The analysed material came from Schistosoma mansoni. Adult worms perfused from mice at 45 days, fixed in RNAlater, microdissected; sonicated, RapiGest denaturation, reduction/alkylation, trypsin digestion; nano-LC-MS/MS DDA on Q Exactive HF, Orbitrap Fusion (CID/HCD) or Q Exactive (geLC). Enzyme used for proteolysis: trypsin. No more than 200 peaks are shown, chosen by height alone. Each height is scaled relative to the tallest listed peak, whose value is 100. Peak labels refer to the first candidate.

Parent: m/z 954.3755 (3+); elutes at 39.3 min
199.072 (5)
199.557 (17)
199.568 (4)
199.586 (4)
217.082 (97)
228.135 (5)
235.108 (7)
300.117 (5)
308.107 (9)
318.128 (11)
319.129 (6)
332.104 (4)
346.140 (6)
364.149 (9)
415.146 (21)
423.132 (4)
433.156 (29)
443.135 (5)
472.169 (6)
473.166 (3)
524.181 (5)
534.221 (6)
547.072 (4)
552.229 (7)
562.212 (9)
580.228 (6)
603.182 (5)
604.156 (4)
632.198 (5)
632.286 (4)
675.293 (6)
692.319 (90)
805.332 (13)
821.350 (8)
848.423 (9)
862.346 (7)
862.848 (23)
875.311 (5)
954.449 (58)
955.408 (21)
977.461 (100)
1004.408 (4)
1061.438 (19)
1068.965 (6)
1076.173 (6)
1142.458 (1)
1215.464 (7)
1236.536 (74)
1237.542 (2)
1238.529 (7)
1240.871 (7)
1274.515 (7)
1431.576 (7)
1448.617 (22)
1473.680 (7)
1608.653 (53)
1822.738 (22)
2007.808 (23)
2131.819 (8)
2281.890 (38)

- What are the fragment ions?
  b2-H2O 199.072 | b2 217.082 | QV internal 228.135 | b3-H2O 300.117 | FC[Carbamidomethyl] internal 308.107 | b3 318.128 | C[Carbamidomethyl]NG internal 332.104 | TDF-H2O internal 346.140 | TDF internal 364.149 | b4-H2O 415.146 | DFC[Carbamidomethyl] internal 423.132 | b4 433.156 | PDGSD internal 472.169 | TDFC[Carbamidomethyl] internal 524.181 | a5 552.229 | b5-H2O 562.212 | b5 580.228 | y5-NH3 675.293 | y5 692.319 | y6 848.423 | y14++ 862.346 | y7 977.461 | y17++ 1004.408 | y18++ 1061.438 | y10 1236.536 | y10 iso1 1237.542 | y12-NH3 1431.576 | y12 1448.617 | y13 1608.653 | y15 1822.738 | y17 2007.808 | y19 2281.890

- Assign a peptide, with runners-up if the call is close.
  SETDFC[Carbamidomethyl]NGQVDC[Carbamidomethyl]PDGSDERPPYC[Carbamidomethyl]R
How sure: confident
Alternative assignments: none

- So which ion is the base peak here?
  m/z 977.461 is assigned as y7, that is, the last 7 residues (ERPPYCR), charge 1+.

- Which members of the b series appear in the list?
  b2, b3, b4 and b5.

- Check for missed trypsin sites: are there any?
  Zero.